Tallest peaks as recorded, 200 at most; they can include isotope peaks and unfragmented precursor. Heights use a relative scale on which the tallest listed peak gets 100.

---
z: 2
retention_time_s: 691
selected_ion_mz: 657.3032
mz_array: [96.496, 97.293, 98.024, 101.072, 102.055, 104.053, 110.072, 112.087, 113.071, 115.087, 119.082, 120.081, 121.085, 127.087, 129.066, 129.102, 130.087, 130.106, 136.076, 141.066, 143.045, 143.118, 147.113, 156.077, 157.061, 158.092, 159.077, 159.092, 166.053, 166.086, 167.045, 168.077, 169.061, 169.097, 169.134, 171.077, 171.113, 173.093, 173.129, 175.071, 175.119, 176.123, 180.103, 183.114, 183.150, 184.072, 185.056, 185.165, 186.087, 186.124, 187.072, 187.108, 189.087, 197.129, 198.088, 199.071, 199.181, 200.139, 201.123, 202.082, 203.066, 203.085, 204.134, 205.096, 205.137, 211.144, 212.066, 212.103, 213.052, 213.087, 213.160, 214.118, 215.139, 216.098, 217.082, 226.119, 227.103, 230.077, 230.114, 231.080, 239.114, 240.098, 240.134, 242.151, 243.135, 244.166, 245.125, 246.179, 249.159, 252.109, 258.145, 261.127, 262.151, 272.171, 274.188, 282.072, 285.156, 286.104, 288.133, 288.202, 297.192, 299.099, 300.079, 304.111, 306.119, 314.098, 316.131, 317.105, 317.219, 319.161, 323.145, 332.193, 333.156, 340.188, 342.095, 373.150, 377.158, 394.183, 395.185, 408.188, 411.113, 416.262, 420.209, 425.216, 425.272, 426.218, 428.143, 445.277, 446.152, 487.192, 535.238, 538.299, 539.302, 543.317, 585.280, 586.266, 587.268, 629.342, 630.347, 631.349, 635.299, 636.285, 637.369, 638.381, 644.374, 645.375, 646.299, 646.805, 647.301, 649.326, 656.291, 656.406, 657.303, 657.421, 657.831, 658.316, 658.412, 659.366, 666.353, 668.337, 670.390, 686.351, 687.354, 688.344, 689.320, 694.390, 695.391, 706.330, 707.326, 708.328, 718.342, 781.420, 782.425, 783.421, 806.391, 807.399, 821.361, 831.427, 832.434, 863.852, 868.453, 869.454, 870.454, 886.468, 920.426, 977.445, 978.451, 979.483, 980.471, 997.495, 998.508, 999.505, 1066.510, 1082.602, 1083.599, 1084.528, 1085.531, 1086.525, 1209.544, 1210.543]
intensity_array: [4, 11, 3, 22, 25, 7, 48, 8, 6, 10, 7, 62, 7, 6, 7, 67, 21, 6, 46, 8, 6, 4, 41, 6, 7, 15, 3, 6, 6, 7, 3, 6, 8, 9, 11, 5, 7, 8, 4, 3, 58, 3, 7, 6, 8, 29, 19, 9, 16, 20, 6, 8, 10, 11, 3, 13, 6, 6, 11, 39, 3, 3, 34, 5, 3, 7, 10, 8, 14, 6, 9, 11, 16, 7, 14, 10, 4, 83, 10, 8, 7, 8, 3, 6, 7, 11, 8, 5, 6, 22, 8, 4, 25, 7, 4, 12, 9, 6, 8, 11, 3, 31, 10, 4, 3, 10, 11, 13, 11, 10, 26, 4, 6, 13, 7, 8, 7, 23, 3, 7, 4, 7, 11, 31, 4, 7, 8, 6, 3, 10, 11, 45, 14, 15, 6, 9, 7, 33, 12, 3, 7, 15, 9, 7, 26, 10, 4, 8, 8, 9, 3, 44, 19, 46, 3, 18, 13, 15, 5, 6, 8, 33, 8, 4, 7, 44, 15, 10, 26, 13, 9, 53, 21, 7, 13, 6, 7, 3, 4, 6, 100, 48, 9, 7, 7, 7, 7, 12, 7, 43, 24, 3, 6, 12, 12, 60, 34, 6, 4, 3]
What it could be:
1. NDSESSGVLYSR (very strong)
Modifications: none
Formula: C53H84N16O23
Calculated monoisotopic mass: 1312.5895 Da
Bond coverage: 10 of 11
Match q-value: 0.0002
Protein match: Cytokine receptor-like factor 3 (CRLF3, Q8IUI8)
Residues: 296-307
Order not shown by the fragments: N1-D2
Ion assignments: 102.055 imm(E), 112.087 imm(R-NH3), 136.076 imm(Y), 158.092 y1-NH3, 175.119 y1, 176.123 y1 13C, 202.082 a2, 203.085 a2 13C, 212.066 b2-H2O, 213.052 b2-NH3, 230.077 b2, 231.080 b2 13C, 245.125 y2-NH3, 262.151 y2, 299.099 b3-H2O, 300.079 b3-NH3, 317.105 b3, 408.188 y3-NH3, 425.216 y3, 426.218 y3 13C, 428.143 b4-H2O, 446.152 b4, 538.299 y4, 539.302 y4 13C, 637.369 y5, 657.303 parent++, 694.390 y6, 695.391 y6 13C, 781.420 y7, 782.425 y7 13C, 783.421 y7 13C2, 868.453 y8, 869.454 y8 13C, 870.454 y8 13C2, 979.483 y9-H2O, 980.471 y9-NH3, 997.495 y9, 998.508 y9 13C, 999.505 y9 13C2, 1066.510 y10-H2O, 1084.528 y10, 1085.531 y10 13C, 1086.525 y10 13C2

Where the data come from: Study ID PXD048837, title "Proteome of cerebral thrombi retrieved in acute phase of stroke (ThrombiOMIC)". The sample originates from Homo sapiens. Sample details: material: cerebral thrombus; clinical group: acute ischemic stroke with large vessel occlusion; treatment: mechanical thrombectomy; extract: gel portion 130-40 kDa, in-gel tryptic digest. Proteolysis: trypsin. Instrument: Q Exactive (fragmentation by HCD).